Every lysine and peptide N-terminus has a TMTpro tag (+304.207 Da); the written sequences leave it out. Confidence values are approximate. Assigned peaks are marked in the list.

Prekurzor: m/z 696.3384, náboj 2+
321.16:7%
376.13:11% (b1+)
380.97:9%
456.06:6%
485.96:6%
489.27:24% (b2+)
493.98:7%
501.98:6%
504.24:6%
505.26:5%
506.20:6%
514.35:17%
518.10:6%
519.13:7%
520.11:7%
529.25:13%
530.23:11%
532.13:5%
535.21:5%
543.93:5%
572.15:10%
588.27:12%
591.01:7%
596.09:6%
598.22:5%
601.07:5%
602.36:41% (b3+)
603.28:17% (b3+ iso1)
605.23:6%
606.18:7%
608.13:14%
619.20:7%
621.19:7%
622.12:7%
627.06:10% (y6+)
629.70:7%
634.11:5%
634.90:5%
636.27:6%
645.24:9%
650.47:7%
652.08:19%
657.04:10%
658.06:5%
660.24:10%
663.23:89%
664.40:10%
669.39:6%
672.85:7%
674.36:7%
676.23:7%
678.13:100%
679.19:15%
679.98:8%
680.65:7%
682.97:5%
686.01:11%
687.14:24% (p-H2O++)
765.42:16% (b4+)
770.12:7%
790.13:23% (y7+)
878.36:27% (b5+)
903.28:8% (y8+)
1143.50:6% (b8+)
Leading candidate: ALLYLC(triox)GGDD (0.85); something unlisted (0.15)
Molecular formula: C53[13C]7H95N11[15N]2O22S | Intensity explained: 26% | Bonds covered: 6 of 9 | Residues whose order the peaks leave open: C6-G8

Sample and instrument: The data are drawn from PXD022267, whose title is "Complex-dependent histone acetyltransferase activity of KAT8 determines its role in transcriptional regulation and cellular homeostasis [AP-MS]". The material is from Homo sapiens. The sample: strain: THP-1; material: cells, anti-FLAG immunoprecipitate; treatment: anti-FLAG pull-down; mixed bait: parental, FLAG-KANSL2, FLAG-KANSL3, FLAG-KAT8. The enzyme used for digestion was trypsin. Note that the data were acquired on Orbitrap Fusion Lumos with CID fragmentation. Fragment m/z values are accurate only to about 0.5.